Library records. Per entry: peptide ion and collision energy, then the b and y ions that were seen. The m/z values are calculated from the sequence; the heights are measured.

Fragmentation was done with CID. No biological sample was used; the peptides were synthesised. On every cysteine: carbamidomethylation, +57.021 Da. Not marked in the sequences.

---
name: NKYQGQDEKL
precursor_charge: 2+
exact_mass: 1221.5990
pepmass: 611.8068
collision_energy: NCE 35
mz: [243.145, 260.197, 345.177, 360.177, 389.239, 406.208, 417.691, 482.212, 490.738, 504.266, 534.267, 546.259, 554.785, 591.289, 632.325, 689.346, 719.347, 817.405, 834.374, 963.417, 980.468, 1091.512]
intensity: [13, 5, 5, 2, 40, 17, 9, 9, 5, 8, 18, 53, 57, 3, 2, 25, 77, 18, 100, 37, 49, 2]
ann: ["b2", "y2", "y6++", "b6++", "y3", "b3", "b7++", "b8++", "y8++", "y4", "b4", "b9++", "y9++", "b5", "y5", "y6", "b6", "y7", "b7", "b8", "y8", "b9"]

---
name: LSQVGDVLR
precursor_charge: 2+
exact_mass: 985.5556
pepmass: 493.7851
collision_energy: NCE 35
mz: [175.119, 201.123, 288.203, 329.182, 387.271, 393.727, 428.250, 437.243, 485.272, 502.298, 559.320, 600.299, 658.388, 699.367, 786.447, 812.451, 873.479]
intensity: [8, 9, 12, 21, 13, 57, 40, 15, 40, 11, 100, 5, 51, 3, 18, 5, 7]
ann: ["y1", "b2", "y2", "b3", "y3", "y7++", "b4", "y8++", "b5", "y4", "y5", "b6", "y6", "b7", "y7", "b8", "y8"]

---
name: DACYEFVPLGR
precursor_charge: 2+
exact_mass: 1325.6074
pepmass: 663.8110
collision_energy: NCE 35
mz: [232.140, 347.102, 442.277, 510.165, 541.346, 570.779, 639.208, 688.414, 786.276, 817.457, 885.345, 980.520, 1095.482]
intensity: [1, 7, 100, 4, 17, 16, 12, 19, 14, 16, 77, 13, 3]
ann: ["y2", "b3", "y4", "b4", "y5", "y9++", "b5", "y6", "b6", "y7", "b7", "y8", "b9"]

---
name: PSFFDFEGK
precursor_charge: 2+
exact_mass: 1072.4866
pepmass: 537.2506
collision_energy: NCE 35
mz: [185.092, 204.134, 332.160, 333.177, 445.208, 479.229, 480.245, 488.724, 594.256, 595.272, 741.324, 742.341, 870.367, 889.409, 927.388, 976.441]
intensity: [20, 22, 11, 5, 4, 10, 65, 2, 43, 49, 2, 68, 19, 100, 2, 65]
ann: ["b2", "y2", "b3", "y3", "y7++", "b4", "y4", "y8++", "b5", "y5", "b6", "y6", "b7", "y7", "b8", "y8"]

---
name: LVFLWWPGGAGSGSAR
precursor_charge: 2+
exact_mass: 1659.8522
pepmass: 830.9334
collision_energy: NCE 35
mz: [333.188, 360.228, 390.210, 473.312, 477.242, 501.741, 534.263, 605.300, 651.323, 659.392, 662.322, 719.343, 724.857, 774.391, 816.396, 845.471, 942.524, 999.545, 1002.475, 1056.567, 1127.604, 1184.625, 1188.554, 1271.657, 1301.639]
intensity: [2, 6, 2, 9, 1, 2, 6, 3, 4, 26, 6, 5, 12, 5, 100, 36, 3, 4, 59, 2, 4, 1, 25, 2, 4]
ann: ["y3", "b3", "y4", "b4", "y5", "y11++", "y6", "y7", "y13++", "b5", "y8", "y9", "y14++", "y15++", "y10", "b6", "b7", "b8", "y11", "b9", "b10", "b11", "y12", "b12", "y13"]

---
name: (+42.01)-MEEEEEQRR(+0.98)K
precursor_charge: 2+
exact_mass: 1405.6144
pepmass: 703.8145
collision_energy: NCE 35
mz: [303.101, 304.198, 359.204, 423.725, 432.144, 460.299, 488.246, 552.219, 552.768, 561.186, 588.358, 617.289, 630.762, 690.229, 717.400, 819.271, 846.443, 975.485, 1103.431, 1104.528, 1260.516]
intensity: [22, 100, 3, 12, 44, 25, 25, 52, 72, 52, 74, 38, 46, 42, 44, 21, 58, 55, 74, 21, 54]
ann: ["b2", "y2", "y5++", "y6++", "b3", "y3", "y7++", "b8++", "y8++", "b4", "y4", "y9++", "b9++", "b5", "y5", "b6", "y6", "y7", "b8", "y8", "b9"]

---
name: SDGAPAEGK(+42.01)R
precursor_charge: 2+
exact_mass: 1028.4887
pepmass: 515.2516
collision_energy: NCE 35
mz: [175.119, 203.066, 260.088, 331.125, 350.193, 385.711, 402.246, 414.222, 499.215, 531.289, 602.326, 628.257, 699.378, 827.437, 855.384]
intensity: [2, 3, 16, 37, 36, 2, 7, 7, 2, 4, 2, 4, 100, 4, 2]
ann: ["y1", "b2", "b3", "b4", "y6++", "y7++", "y3", "y8++", "b6", "y4", "y5", "b7", "y6", "y8", "b9"]

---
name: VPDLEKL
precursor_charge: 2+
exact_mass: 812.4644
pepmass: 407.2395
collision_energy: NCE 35
mz: [132.102, 197.128, 260.197, 312.155, 341.692, 357.705, 389.239, 502.324, 554.282, 617.350, 682.377, 714.403]
intensity: [3, 4, 1, 2, 2, 100, 18, 3, 3, 17, 4, 22]
ann: ["y1", "b2", "y2", "b3", "b6++", "y6++", "y3", "y4", "b5", "y5", "b6", "y6"]

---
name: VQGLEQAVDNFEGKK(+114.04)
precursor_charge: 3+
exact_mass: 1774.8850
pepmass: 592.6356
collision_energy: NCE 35
mz: [228.134, 261.156, 285.156, 361.695, 389.251, 398.240, 418.717, 446.272, 476.230, 525.764, 527.282, 561.283, 575.315, 625.312, 655.341, 689.833, 722.383, 726.378, 746.376, 758.376, 774.886, 825.446, 836.426, 838.916, 940.473, 951.453, 1050.521, 1054.516]
intensity: [11, 4, 2, 3, 2, 2, 4, 16, 7, 5, 5, 11, 26, 3, 6, 5, 7, 15, 11, 3, 100, 9, 12, 3, 3, 8, 2, 4]
ann: ["b2", "y1", "b3", "y5++", "y2", "b4", "y6++", "y3", "y7++", "y8++", "b5", "y9++", "y4", "y10++", "b6", "y11++", "y5", "b7", "y12++", "b14++", "y13++", "b8", "y6", "y14++", "b9", "y7", "y8", "b10"]

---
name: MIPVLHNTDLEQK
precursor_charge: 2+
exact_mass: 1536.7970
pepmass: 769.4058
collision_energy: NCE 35
mz: [275.171, 404.214, 441.253, 492.741, 517.298, 549.283, 554.337, 632.325, 647.344, 691.396, 703.886, 733.373, 805.439, 847.416, 984.474, 1021.514, 1097.559, 1134.598, 1263.640, 1293.680, 1391.699]
intensity: [2, 1, 5, 1, 11, 7, 5, 2, 100, 6, 2, 4, 1, 10, 20, 7, 7, 2, 6, 11, 1]
ann: ["y2", "y3", "b4", "y8++", "y4", "y9++", "b5", "y5", "y11++", "b6", "y12++", "y6", "b7", "y7", "y8", "b9", "y9", "b10", "b11", "y11", "b12"]